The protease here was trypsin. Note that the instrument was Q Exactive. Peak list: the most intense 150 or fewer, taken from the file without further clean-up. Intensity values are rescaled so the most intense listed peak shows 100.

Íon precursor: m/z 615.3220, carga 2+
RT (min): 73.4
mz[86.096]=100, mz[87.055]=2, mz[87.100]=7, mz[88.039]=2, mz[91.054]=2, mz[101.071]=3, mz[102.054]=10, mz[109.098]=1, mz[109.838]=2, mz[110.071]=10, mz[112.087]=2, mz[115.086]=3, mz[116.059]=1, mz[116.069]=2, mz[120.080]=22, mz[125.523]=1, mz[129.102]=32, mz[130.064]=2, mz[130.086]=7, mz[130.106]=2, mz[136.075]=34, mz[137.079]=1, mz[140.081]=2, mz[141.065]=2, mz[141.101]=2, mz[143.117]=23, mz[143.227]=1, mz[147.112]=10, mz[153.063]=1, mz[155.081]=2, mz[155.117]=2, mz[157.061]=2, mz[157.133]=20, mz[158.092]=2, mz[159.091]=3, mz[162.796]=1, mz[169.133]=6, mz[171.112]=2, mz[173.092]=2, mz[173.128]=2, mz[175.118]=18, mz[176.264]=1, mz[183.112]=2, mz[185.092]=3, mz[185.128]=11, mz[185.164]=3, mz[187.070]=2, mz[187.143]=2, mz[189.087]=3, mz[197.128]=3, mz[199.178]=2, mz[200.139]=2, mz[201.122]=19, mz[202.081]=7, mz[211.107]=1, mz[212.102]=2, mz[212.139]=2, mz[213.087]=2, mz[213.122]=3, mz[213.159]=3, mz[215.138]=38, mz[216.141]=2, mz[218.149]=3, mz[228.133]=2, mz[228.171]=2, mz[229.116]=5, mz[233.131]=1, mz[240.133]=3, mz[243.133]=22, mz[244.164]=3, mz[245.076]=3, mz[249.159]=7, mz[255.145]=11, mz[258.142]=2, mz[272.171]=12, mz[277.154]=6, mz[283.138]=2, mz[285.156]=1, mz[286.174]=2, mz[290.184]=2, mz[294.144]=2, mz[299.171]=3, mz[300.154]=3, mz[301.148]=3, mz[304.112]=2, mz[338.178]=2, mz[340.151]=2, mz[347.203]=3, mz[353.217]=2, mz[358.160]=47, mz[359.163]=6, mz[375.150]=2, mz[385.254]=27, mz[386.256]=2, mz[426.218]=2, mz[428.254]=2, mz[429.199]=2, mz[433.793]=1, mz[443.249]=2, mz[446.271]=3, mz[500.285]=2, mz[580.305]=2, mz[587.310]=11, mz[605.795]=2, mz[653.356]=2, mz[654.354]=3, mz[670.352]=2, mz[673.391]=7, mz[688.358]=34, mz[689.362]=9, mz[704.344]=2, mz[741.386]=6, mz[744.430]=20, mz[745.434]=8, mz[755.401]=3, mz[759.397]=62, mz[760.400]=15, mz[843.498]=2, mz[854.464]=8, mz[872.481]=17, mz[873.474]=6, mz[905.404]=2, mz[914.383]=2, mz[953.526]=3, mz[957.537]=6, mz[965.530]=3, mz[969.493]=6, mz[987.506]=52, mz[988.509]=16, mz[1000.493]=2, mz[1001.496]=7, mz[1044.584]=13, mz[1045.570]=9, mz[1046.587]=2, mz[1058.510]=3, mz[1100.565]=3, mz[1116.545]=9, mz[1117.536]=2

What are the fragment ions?
y1 +R = 175.118 | y2 +P = 272.171 | y3 +L = 385.254 | y4 +D = 500.285 | y5 +S = 587.310 | y6 +T = 688.358 | y7 +A = 759.397 | y8 +I = 872.481 | y9 +D = 987.506 | y10 +E = 1116.545 | b2 +LE = 243.133 | b3 +D = 358.160 | y1-NH3 = 158.092 | y2-NH3 = 255.145 | y5-H2O^2+ = 285.156 | y6-H2O = 670.352 | y7-H2O = 741.386 | y8-H2O = 854.464 | y9-H2O = 969.493 | b3-H2O = 340.151 | a2 = 215.138 | int(AT-H2O) = 155.081 | int(IA-CO) = 157.133 | int(AT) = 173.092 | int(IA) = 185.128 | int(TS) = 189.087 | int(DI-CO) = 201.122 | int(DI) = 229.116 | int(ED) = 245.076 | int(IAT) = 286.174 | int(DIA) = 300.154 | int(TSD) = 304.112 | int(ATSD) = 375.150 | int(EDIA) = 429.199 | Imm-L/I = 86.096 | Imm-D = 88.039 | Imm-E = 102.054 | Imm-R-NH3 = 112.087 | Imm-L/I 13C = 87.100 | a2 13C = 216.141 | b3 13C = 359.163 | y3 13C = 386.256 | y6 13C = 689.362 | y7 13C = 760.400 | y9 13C = 988.509

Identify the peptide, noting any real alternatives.
1. LEDIATSDLPR, firm

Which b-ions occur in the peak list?
b2 and b3.